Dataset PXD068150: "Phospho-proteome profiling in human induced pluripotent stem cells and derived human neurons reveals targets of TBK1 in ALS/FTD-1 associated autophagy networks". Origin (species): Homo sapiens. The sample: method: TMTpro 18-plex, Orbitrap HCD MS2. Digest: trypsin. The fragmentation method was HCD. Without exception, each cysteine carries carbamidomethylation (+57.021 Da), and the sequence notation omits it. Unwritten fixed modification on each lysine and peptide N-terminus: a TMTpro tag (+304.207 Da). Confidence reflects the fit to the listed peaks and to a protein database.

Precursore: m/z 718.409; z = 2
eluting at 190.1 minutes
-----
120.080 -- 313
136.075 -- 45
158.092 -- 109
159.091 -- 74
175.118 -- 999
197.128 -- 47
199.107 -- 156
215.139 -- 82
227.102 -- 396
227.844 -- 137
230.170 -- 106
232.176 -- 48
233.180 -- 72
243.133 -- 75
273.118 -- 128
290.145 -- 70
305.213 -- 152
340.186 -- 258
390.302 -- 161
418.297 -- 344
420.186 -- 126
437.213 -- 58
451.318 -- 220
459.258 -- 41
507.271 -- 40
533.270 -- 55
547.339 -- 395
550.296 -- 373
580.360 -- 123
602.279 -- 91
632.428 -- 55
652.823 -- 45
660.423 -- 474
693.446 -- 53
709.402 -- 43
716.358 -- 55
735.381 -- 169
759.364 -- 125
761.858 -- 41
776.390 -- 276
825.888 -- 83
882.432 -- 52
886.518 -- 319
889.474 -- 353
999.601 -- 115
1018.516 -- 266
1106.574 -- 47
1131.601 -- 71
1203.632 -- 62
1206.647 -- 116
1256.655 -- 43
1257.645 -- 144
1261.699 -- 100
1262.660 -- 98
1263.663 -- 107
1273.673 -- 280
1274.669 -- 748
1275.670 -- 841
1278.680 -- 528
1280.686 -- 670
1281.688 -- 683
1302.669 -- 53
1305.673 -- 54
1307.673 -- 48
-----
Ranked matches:
* IELPELFDR (0.99)
Formula: C60[13C]7H107N13[15N]2O19; Matched intensity: 52%; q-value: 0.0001; Protein match: Tyrosine--tRNA ligase, mitochondrial (YARS2, Q9Y2Z4); Residues: 59-67; Taxon: Homo sapiens; Observed mass: 1434.803 Da; Order not shown by the fragments: P4-E5
Peak labels:
-----
120.080 -- 313 "imm F"
136.075 -- 45 "n/a"
158.092 -- 109 "y_1-NH3"
159.091 -- 74 "n/a"
175.118 -- 999 "y_1"
197.128 -- 47 "n/a"
199.107 -- 156 "internal PE-CO"
215.139 -- 82 "internal EL-CO"
227.102 -- 396 "internal PE"
227.844 -- 137 "n/a"
230.170 -- 106 "n/a"
232.176 -- 48 "n/a"
233.180 -- 72 "n/a"
243.133 -- 75 "internal EL"
273.118 -- 128 "y_2-NH3"
290.145 -- 70 "y_2"
305.213 -- 152 "whole tag"
340.186 -- 258 "internal ELP"
390.302 -- 161 "a_1"
418.297 -- 344 "b_1"
420.186 -- 126 "y_3-NH3"
437.213 -- 58 "y_3"
451.318 -- 220 "n/a"
459.258 -- 41 "n/a"
507.271 -- 40 "n/a"
533.270 -- 55 "y_4-NH3"
547.339 -- 395 "b_2"
550.296 -- 373 "y_4"
580.360 -- 123 "n/a"
602.279 -- 91 "internal PELFD"
632.428 -- 55 "a_3"
652.823 -- 45 "n/a"
660.423 -- 474 "b_3"
693.446 -- 53 "n/a"
709.402 -- 43 "parent-H2O++"
716.358 -- 55 "n/a"
735.381 -- 169 "n/a"
759.364 -- 125 "y_6-NH3"
761.858 -- 41 "n/a"
776.390 -- 276 "y_6"
825.888 -- 83 "n/a"
882.432 -- 52 "n/a"
886.518 -- 319 "b_5"
889.474 -- 353 "y_7"
999.601 -- 115 "b_6"
1018.516 -- 266 "y_8"
1106.574 -- 47 "n/a"
1131.601 -- 71 "n/a"
1203.632 -- 62 "n/a"
1206.647 -- 116 "n/a"
1256.655 -- 43 "n/a"
1257.645 -- 144 "n/a"
1261.699 -- 100 "b_8"
1262.660 -- 98 "n/a"
1263.663 -- 107 "n/a"
1273.673 -- 280 "n/a"
1274.669 -- 748 "n/a"
1275.670 -- 841 "n/a"
1278.680 -- 528 "n/a"
1280.686 -- 670 "n/a"
1281.688 -- 683 "n/a"
1302.669 -- 53 "n/a"
1305.673 -- 54 "n/a"
1307.673 -- 48 "n/a"
-----